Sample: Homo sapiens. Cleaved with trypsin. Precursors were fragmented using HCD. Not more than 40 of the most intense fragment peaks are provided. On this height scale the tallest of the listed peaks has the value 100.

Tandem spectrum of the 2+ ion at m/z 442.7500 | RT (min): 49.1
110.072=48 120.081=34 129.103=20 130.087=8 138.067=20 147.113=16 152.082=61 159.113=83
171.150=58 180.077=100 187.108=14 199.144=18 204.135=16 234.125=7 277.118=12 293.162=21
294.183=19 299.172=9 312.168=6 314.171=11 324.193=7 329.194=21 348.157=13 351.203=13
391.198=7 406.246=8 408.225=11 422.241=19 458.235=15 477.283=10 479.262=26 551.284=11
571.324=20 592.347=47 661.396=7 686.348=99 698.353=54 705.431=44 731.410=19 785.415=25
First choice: [Acetyl]-HILANFK - fairly high
Chemical formula: C42H65N11O10
Matched intensity: 46%
Cleavages seen: 6 of 6
Precursor neutral mass: 883.485 Da
Order not fixed by the main ion series: none
Peak identities:
mz,ion
110.072,immonium H
120.081,immonium F
129.103,y(1)-H2O+
130.087,y(1)-NH3+
147.113,y(1)+
152.082,a(1)+
180.077,b(1)+
293.162,b(2)+
294.183,y(2)+
299.172,int(LAN)
391.198,y(3)-NH3+
406.246,b(3)+
408.225,y(3)+
477.283,b(4)+
479.262,y(4)+
592.347,y(5)+
705.431,y(6)+